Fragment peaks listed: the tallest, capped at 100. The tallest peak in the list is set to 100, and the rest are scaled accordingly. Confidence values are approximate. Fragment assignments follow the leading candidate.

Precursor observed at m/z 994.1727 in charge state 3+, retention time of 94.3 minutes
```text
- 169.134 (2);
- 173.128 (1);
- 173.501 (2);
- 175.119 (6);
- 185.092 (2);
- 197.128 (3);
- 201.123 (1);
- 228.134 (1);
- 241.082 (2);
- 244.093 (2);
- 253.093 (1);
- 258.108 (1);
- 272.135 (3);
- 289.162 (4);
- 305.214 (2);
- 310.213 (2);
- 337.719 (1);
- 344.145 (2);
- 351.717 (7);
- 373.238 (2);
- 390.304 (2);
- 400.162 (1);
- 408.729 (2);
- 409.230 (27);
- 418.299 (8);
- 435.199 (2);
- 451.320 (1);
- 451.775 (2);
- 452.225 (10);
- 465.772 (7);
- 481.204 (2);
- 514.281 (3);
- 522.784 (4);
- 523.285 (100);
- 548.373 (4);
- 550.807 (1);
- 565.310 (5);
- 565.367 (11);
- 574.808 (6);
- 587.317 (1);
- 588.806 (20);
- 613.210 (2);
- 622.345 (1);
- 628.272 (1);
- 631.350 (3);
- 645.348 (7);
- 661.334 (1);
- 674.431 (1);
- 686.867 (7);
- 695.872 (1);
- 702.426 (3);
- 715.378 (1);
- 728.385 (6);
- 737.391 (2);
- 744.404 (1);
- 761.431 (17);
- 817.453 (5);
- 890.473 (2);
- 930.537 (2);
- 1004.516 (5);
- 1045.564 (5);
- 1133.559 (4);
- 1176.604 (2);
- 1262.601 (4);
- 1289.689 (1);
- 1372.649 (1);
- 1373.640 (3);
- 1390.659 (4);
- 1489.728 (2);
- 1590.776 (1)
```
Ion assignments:
b6²⁺	523.29
b4²⁺	409.23
b7²⁺	588.81
y6	761.43
b2	565.37
y3	452.23
b1	418.30
b8²⁺	645.35
b5²⁺	465.77
b9-H2O²⁺	686.87
b3²⁺	351.72
y1	175.12
b6	1045.56
y8	1004.52
y4	565.31
b4	817.45
y11	1390.66
y10	1262.60
y9	1133.56
y2	289.16
internal-PV	197.13
b6-H2O²⁺	514.28
b3	702.43
y2-NH3	272.14
y11-NH3	1373.64
a1	390.30
internal-PV-CO	169.13
b7	1176.60
y7	890.47
internal-PVI	310.21
b10-H2O²⁺	737.39
internal-HDLD	481.20
whole tag	305.21
y3-NH3	435.20
internal-EN	244.09
y12	1489.73
internal-DLD	344.15
b5	930.54
y11-H2O	1372.65
internal-HD	253.09
y6-NH3	744.40
internal-TV	201.12
internal-VQ	228.13
b8	1289.69
internal-QE	258.11
internal-PVIYN	587.32
y13	1590.78
internal-TV-CO	173.13
b9²⁺	695.87
internal-FHD	400.16
a3	674.43
Best match: [TMTpro]-IFHDLDMLTTVQEENEPVIYNR (firm, 99%)
Molecular formula: C126[13C]7H207N31[15N]2O42S
Bonds covered: 20 of 21
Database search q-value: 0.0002
Source protein: Serine beta-lactamase-like protein LACTB, mitochondrial (Lactb, D3ZFJ6)
Position in protein: 353-374
Organism: Rattus norvegicus
Stretches of unproven order: P17-V18

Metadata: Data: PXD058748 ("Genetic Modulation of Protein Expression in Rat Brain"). In terms of species, the sample is from Rattus norvegicus. Conditions of this sample: material: whole brain. The digesting enzyme was trypsin. Fragmentation: HCD; instrument: Orbitrap Fusion.